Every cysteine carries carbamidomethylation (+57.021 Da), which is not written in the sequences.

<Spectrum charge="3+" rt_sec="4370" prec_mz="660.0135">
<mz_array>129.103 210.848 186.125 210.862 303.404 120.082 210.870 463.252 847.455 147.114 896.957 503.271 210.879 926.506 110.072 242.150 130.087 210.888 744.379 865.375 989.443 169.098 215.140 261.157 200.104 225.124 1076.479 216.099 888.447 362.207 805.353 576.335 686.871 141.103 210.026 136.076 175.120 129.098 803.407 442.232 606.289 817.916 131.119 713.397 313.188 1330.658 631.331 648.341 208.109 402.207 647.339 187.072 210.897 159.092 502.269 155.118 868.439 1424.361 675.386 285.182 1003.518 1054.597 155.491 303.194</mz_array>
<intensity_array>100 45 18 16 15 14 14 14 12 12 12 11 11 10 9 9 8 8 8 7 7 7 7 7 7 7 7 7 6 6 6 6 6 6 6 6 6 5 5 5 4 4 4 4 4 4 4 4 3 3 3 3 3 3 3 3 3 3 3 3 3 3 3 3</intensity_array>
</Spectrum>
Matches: {"GKGTFDNGFKGGVHITTNK": "confident"}
Modifications: none | Formula: C87H136N26O27 | Monoisotopic mass: 1977.0068 Da | Error: +6.0 ppm | Intensity explained: 47% | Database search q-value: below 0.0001 | Protein's organism: Drosophila melanogaster | Neutral mass: 1977.019 Da | Order taken from the database: G1-K2, N7-F9, G11-V13
Fragment ions: y1 (147.114) | y2 (261.157) | y3 (362.207) | y4 (463.252) | y5 (576.335) | y6 (713.397) | y9 (926.506) | y10 (1054.597) | y13++ (686.871) | y14++ (744.379) | y15++ (817.916) | y16++ (868.439) | y17++ (896.957) | b2 (186.125) | b6 (606.289) | y1-H2O (129.103) | y1-NH3 (130.087) | y17-NH3++ (888.447) | b2-NH3 (169.098) | immonium H (110.072) | immonium F (120.082)

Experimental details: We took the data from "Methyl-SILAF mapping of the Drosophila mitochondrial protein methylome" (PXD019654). The origin of the sample is Drosophila melanogaster. Digestion: trypsin. Fragmentation | HCD.